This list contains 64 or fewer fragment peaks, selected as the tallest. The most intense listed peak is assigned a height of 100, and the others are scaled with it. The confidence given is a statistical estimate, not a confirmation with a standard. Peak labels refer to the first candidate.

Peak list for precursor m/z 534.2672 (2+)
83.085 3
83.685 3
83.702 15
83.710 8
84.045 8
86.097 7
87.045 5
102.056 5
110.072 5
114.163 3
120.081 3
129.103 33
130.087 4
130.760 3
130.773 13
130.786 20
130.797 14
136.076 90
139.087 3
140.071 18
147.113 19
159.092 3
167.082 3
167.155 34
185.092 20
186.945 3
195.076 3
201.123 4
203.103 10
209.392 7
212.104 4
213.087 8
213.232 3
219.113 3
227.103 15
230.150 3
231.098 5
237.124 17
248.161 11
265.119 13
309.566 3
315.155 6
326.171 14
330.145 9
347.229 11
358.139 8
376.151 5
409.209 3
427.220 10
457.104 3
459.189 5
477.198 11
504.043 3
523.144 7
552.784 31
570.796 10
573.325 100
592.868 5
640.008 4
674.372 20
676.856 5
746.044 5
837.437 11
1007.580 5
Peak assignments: 84.045 is imm(E-H2O); 102.056 is a1; 129.103 is y1-H2O; 130.087 is y1-NH3; 136.076 is imm(Y); 147.113 is y1; 201.123 is internal VT; 203.103 is a2; 213.087 is b2-H2O; 227.103 is internal PE; 230.150 is y2-H2O; 231.098 is b2; 237.124 is internal TY-CO; 248.161 is y2; 265.119 is internal TY; 326.171 is internal PEV; 347.229 is y3; 376.151 is b3-H2O; 427.220 is internal TPEV; 477.198 is b4-H2O; 573.325 is y5; 674.372 is y6; 837.437 is y7
Candidate sequences:
1) ETYTPEVTK 0.99
Elemental formula: C47H74N10O18
Calculated mass: 1066.5183 Da
Mass error: +1.5 ppm
Cleavages seen: 6 of 8
Protein match: Exportin-7 (XPO7, Q9UIA9)
Neutral mass: 1066.520 Da
Residues whose order the peaks leave open: E1-T2, P5-E6

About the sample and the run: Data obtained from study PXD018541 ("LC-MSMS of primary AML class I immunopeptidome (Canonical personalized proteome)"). Organism: Homo sapiens. Recorded for this sample: material: leukemic blasts; clinical group: acute myeloid leukemia; extract: MHC class I peptides. Protease digestion: not performed. Acquisition instrument: Q Exactive HF.